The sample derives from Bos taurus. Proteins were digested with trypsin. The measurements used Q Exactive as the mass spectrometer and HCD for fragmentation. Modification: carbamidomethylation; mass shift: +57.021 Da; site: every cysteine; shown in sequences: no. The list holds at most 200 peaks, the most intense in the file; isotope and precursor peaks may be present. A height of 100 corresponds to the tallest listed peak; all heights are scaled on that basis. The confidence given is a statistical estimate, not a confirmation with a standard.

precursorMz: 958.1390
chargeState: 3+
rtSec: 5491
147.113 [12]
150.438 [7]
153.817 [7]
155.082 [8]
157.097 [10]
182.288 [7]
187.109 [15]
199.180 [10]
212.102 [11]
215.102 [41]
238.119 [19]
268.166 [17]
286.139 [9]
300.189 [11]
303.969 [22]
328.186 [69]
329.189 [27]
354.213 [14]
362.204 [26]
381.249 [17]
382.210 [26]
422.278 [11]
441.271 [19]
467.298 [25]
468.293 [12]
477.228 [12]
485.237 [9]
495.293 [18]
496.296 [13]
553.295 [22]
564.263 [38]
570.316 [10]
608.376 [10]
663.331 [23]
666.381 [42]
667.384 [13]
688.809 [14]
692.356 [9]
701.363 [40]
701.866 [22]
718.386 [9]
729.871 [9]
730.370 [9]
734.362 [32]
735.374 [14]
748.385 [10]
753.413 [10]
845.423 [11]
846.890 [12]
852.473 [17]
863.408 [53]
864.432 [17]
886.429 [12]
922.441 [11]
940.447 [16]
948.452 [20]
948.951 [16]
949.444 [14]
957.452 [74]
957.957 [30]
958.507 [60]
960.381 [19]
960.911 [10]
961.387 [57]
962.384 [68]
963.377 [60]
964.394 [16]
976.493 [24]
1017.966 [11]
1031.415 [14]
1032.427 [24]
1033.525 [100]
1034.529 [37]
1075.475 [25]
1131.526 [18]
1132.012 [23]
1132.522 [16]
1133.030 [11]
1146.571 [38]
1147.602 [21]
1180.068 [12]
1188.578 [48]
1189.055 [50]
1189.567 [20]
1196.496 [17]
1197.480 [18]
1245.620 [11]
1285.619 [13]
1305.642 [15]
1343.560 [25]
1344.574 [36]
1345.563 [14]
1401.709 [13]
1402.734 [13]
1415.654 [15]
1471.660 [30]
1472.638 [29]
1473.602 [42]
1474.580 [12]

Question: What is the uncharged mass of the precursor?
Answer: Multiplying (m/z − 1.00728) by 3 gives a neutral mass of 2871.395 Da.

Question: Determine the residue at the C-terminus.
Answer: Lysine, written K.

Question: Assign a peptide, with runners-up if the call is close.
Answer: VGEPGLLSVDCSEAGPGTLGLEAVSDSGAK
Match probability: 99%
Also possible: none found

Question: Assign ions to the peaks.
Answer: 147.113 is y1+; 157.097 is b2+; 212.102 is GPG internal; 268.166 is PGL internal; 286.139 is b3+; 300.189 is LSV internal; 362.204 is y4+; 381.249 is PGLL internal; 477.228 is y5+; 553.295 is b6+; 564.263 is y6+; 663.331 is y7+; 666.381 is b7+; 667.384 is b7+ isotope; 692.356 is y15-H2O++; 701.363 is y15++; 701.866 is y15++ isotope; 729.871 is y16++; 730.370 is y16++ isotope; 734.362 is y8+; 753.413 is b8+; 852.473 is b9+; 863.408 is y9+; 864.432 is y19-H2O++; 976.493 is y10+; 1033.525 is y11+; 1034.529 is y11+ isotope; 1245.620 is y26++; 1285.619 is y27-NH3++; 1401.709 is y15+; 1471.660 is b15+

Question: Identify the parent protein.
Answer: Filamin B (FLNB, E1BKX7), residues 1148 to 1177.

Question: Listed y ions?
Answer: y1, y4, y5, y6, y7, y8, y9, y10, y11, y15, y16 and y26.